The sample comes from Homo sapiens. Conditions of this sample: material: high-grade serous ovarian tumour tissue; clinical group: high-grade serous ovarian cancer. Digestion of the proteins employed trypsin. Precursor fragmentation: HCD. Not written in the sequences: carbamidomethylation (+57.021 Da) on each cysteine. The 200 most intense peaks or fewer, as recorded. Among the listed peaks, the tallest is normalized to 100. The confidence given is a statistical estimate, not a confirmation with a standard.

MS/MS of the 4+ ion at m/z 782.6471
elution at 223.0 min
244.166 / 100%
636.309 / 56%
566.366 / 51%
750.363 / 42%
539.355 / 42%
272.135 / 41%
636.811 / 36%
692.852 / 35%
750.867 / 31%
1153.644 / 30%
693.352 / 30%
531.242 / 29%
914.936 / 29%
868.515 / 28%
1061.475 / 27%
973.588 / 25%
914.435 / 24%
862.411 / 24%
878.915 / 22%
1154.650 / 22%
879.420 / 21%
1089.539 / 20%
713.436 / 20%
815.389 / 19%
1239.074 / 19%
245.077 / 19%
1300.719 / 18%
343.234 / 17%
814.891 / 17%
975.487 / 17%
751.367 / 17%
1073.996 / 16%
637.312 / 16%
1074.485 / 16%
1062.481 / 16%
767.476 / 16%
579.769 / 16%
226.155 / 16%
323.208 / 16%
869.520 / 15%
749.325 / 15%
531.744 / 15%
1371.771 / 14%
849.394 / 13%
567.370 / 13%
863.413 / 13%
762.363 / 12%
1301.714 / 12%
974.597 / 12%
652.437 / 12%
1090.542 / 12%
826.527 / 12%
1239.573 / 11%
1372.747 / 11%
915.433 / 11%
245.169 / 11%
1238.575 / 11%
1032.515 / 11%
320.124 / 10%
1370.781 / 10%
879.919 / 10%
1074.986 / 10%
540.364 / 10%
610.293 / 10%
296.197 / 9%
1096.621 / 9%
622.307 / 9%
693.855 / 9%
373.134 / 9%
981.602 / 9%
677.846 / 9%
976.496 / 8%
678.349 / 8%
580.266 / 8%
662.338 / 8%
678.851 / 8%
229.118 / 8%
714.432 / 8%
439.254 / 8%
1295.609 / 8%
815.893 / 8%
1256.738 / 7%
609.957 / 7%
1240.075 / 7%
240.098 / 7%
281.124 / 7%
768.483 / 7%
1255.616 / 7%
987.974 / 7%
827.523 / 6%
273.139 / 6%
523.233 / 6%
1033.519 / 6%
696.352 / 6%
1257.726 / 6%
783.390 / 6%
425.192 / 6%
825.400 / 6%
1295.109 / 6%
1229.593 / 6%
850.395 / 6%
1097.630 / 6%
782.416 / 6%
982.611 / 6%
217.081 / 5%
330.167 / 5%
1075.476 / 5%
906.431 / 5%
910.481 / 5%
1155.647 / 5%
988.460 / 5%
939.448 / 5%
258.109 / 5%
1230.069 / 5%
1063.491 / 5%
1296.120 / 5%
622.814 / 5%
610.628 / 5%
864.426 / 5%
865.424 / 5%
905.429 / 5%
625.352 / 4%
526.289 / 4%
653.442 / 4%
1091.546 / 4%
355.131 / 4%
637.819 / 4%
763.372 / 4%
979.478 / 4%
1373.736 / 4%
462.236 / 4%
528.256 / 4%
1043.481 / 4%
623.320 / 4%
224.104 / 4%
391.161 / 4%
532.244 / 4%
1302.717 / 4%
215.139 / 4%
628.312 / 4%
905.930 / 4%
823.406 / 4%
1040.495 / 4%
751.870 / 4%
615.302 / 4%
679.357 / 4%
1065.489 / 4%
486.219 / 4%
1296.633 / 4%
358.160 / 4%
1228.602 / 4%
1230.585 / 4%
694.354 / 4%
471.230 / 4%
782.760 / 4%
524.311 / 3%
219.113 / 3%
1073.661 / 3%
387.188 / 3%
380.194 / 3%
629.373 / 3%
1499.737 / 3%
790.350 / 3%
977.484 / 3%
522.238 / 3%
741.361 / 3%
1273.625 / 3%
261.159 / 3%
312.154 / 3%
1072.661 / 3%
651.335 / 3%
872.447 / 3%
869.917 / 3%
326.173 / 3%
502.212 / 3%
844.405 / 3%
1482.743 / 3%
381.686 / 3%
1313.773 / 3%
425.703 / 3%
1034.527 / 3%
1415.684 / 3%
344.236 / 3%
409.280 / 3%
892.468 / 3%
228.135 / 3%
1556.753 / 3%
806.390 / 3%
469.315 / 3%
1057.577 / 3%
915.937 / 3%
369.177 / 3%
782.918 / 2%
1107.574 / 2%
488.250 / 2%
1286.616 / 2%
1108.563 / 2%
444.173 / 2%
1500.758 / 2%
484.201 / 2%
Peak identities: 244.166 y2 +PK, 343.234 y3 +V, 539.355 y5 +PV, 652.437 y6 +L, 767.476 y7 +D, 868.515 y8 +T, 981.602 y9 +L, 1096.621 y10 +D, 1153.644 y11 +G, 1300.719 y12 +F, 872.447 y16^2, 272.135 b2 +RN(deam), 471.230 b5 +GAA, 528.256 b6 +G, 762.363 b8 +PH, 381.686 b8^2, 849.394 b9 +S, 1061.475 b11 +PD, 531.242 b11^2, 579.769 b12^2 +P, 636.309 b13^2 +L, 692.852 b14^2 +L, 462.236 b14^3, 1499.737 b15 +D, 750.363 b15^2, 814.891 b16^2 +E, 878.915 b17^2 +Q, 914.435 b18^2 +A, 609.957 b18^3, 987.974 b19^2 +F, 1073.996 b21^2 +GD, 1238.575 b24^2 +LTD, 1295.109 b25^2 +L, 226.155 y2-H2O, 522.238 b11-H2O^2, 741.361 b15-H2O^2, 869.917 b17-H2O^2, 905.429 b18-H2O^2, 1065.489 b21-NH3^2, 1230.069 b24-NH3^2, 1286.616 b25-NH3^2, 215.139 int(LT), 217.081 int(TD), 219.113 int(AF), 229.118 int(LD), 240.098 int(EQ-H2O), 245.077 int(DE), 258.109 int(EQ), 296.197 int(PVV), 312.154 int(DLT-H2O), 320.124 int(FGD), 326.173 int(DPL), 330.167 int(DLT), 358.160 int(LDE), 373.134 int(DEQ), 387.188 int(GDLT), 391.161 int(AFGD), 409.280 int(LPVV), 439.254 int(DPLL), 444.173 int(DEQA), 486.219 int(LDEQ), 651.335 int(PDPLLD), 696.352 int(PLLDEQ), 245.169 y2 isotope, 273.139 b2 isotope, 344.236 y3 isotope, 531.744 b11^2 isotope, 532.244 b11^2 2nd isotope, 540.364 y5 isotope, 580.266 b12^2 isotope, 610.293 b18^3 isotope, 610.628 b18^3 2nd isotope, 636.811 b13^2 isotope, 637.312 b13^2 2nd isotope, 637.819 b13^2 3rd isotope, 653.442 y6 isotope, 693.352 b14^2 isotope, 693.855 b14^2 2nd isotope, 694.354 b14^2 3rd isotope, 750.867 b15^2 isotope, 751.367 b15^2 2nd isotope, 751.870 b15^2 3rd isotope, 763.372 b8 isotope, 768.483 y7 isotope, 815.389 b16^2 isotope, 815.893 b16^2 2nd isotope, 850.395 b9 isotope, 869.520 y8 isotope, 879.420 b17^2 isotope, 879.919 b17^2 2nd isotope, 905.930 b18-H2O^2 isotope, 906.431 b18-H2O^2 2nd isotope, 914.936 b18^2 isotope, 915.433 b18^2 2nd isotope, 915.937 b18^2 3rd isotope, 982.611 y9 isotope, 1062.481 b11 isotope, 1063.491 b11 2nd isotope, 1097.630 y10 isotope, 1154.650 y11 isotope, 1155.647 y11 2nd isotope, 1239.074 b24^2 isotope, 1239.573 b24^2 2nd isotope, 1240.075 b24^2 3rd isotope, 1295.609 b25^2 isotope, 1296.120 b25^2 2nd isotope, 1296.633 b25^2 3rd isotope, 1301.714 y12 isotope, 1302.717 y12 2nd isotope
Candidates:
#1 RN(deam)GAAGPHSPDPLLDEQAFGDLTDLPVVPK | 99%
Mods: deamidation on N2
Error: -0.9 ppm
Matched intensity: 68%
Bond coverage: 22 of 29
Source protein: Cdc42 effector protein 4 (CDC42EP4, Q9H3Q1)
Precursor neutral mass: 3126.559 Da